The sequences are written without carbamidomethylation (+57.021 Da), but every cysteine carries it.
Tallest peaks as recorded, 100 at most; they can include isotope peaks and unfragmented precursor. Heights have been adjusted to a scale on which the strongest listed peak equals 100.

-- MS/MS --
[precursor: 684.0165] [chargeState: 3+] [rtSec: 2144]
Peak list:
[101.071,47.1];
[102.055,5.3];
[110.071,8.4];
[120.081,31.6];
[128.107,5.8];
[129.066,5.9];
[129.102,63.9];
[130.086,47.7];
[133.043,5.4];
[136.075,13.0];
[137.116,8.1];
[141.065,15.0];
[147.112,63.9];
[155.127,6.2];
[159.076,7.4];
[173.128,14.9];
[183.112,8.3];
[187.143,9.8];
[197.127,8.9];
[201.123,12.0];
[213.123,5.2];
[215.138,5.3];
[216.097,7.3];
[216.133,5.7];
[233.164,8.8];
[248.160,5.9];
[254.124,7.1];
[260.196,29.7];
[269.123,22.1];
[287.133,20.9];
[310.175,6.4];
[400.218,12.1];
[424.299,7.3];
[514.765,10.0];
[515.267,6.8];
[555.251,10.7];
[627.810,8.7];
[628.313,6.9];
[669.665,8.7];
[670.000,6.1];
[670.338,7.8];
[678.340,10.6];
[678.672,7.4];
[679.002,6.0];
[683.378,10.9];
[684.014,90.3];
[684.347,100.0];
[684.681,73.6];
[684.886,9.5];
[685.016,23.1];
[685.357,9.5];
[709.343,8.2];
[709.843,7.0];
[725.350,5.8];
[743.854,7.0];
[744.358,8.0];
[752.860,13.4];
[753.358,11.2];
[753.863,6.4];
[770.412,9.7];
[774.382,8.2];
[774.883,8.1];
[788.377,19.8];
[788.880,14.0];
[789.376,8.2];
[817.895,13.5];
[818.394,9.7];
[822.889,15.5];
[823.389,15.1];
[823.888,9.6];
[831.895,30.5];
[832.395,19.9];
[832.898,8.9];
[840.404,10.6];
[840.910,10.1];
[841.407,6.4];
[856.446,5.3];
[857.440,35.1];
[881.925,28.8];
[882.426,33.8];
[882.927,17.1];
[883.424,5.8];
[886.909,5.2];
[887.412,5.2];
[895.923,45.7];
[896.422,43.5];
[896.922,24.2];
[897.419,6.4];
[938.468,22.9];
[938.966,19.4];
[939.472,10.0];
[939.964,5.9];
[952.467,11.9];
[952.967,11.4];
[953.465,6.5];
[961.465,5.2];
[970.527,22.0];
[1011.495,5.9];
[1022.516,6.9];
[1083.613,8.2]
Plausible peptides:
* [+26.0157]-NREELGFRPEYSASQLK (prob. 40%)
Peak labels: Q immonium = 101.07, E immonium = 102.06, F immonium = 120.08, y_1-H2O = 129.10, y_1-NH3 = 130.09, Y immonium = 136.08, b_1 = 141.07, y_1 = 147.11, int(SA) = 159.08, int(SQ) = 216.10, y_2 = 260.20, b_4-H2O++ = 269.12, int(ASQ) = 287.13, int(ASQL) = 400.22, b_8++ = 514.77, b_8++ isotope = 515.27, b_4 = 555.25, b_10++ = 627.81, b_10++ isotope = 628.31, precursor-NH3+++ = 678.34, precursor-NH3+++ isotope = 678.67, precursor-NH3+++ 2nd isotope = 679.00, precursor+++ = 684.01, precursor+++ isotope = 684.35, precursor+++ 2nd isotope = 684.68, precursor+++ 3rd isotope = 685.02, b_11++ = 709.34, b_11++ isotope = 709.84, b_6 = 725.35, b_12-H2O++ = 743.85, b_12-H2O++ isotope = 744.36, b_12++ = 752.86, b_12++ isotope = 753.36, b_12++ 2nd isotope = 753.86, b_13++ = 788.38, b_13++ isotope = 788.88, b_13++ 2nd isotope = 789.38, b_14-H2O++ = 822.89, b_14-H2O++ isotope = 823.39, b_14-H2O++ 2nd isotope = 823.89, b_14++ = 831.90, b_14++ isotope = 832.40, b_14++ 2nd isotope = 832.90, b_15-H2O++ = 886.91, b_15-H2O++ isotope = 887.41, b_15++ = 895.92, b_15++ isotope = 896.42, b_15++ 2nd isotope = 896.92, b_15++ 3rd isotope = 897.42, b_16++ = 952.47, b_16++ isotope = 952.97, b_16++ 2nd isotope = 953.47, b_8-NH3 = 1011.50, y_9 = 1022.52

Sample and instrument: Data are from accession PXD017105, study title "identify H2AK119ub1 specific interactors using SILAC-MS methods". The sample was prepared from Homo sapiens. Recorded for this sample: strain: HEK293T; material: nuclear extract pull-down; extract: mononucleosome pull-down, in-gel digest; bait: H2AK119ub1 mononucleosome and unmodified H2A mononucleosome mixed. The peptides come from proteins digested with trypsin. Precursors were fragmented using HCD; instrument: Q Exactive.